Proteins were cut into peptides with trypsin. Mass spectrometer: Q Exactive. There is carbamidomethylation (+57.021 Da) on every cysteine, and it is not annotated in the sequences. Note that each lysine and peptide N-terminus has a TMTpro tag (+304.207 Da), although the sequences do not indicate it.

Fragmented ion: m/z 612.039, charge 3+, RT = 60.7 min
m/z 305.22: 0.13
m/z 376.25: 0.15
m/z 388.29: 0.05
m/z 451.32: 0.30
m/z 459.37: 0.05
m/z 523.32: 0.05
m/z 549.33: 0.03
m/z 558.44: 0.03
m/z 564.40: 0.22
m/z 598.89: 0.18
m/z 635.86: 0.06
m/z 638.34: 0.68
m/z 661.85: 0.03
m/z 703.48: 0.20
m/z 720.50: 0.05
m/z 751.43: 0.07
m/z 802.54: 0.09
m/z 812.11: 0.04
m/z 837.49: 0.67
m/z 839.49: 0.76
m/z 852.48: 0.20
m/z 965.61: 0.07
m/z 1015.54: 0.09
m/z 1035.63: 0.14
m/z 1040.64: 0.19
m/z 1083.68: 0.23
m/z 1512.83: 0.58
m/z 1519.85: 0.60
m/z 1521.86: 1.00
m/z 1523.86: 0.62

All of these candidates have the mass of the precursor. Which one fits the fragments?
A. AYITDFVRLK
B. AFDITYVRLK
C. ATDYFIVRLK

The answer is B, AFDITYVRLK.

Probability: 0.99
Fragment ions: b_1 (376.25), y_1 (451.32), b_2 (523.32), y_2 (564.40), y_7^2 (598.89), b_8^2 (635.86), b_3 (638.34), y_3-NH3 (703.48), y_3 (720.50), b_4 (751.43), y_4-NH3 (802.54), b_5 (852.48), y_5-NH3 (965.61), b_6 (1015.54), y_6 (1083.68)